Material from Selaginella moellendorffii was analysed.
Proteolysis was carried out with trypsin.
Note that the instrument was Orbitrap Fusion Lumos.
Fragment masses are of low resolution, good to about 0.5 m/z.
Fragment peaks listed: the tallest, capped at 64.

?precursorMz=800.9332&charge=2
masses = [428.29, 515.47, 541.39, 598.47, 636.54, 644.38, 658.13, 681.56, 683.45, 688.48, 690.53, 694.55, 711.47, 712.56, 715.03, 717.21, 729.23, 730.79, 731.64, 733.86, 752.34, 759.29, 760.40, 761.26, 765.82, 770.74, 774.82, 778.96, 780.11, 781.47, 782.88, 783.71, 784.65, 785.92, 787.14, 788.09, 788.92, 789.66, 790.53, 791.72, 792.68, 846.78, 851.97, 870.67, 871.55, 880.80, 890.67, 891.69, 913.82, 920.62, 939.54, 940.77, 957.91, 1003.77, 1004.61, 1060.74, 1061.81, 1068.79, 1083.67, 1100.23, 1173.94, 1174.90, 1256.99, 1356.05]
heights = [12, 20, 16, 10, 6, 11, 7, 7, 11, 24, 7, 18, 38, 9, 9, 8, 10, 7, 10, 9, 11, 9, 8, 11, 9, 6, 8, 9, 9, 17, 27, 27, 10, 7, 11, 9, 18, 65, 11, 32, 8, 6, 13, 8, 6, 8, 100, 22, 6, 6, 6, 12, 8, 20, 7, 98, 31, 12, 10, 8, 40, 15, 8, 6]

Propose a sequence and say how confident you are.
ANEIIGITTDEVVAR - confident

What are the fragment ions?
890.67 -> y8 | 1060.74 -> y10 | 789.66 -> y7 | 1173.94 -> y11 | 711.47 -> b7 | 791.72 -> precursor-18(2+) | 1061.81 -> y10+i | 688.48 -> y6 | 891.69 -> y8+i | 1003.77 -> y9 | 694.55 -> b7-17 | 541.39 -> b5 | 1174.90 -> y11+i | 428.29 -> b4 | 790.53 -> y7+i | 598.47 -> b6 | 765.82 -> y14(2+) | 712.56 -> b7+i | 1256.99 -> b12 | 1004.61 -> y9+i | 1356.05 -> b13 | 913.82 -> b9

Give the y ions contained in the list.
y6, y7, y8, y9, y10, y11 and y14.

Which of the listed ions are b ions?
b4, b5, b6, b7, b9, b12 and b13.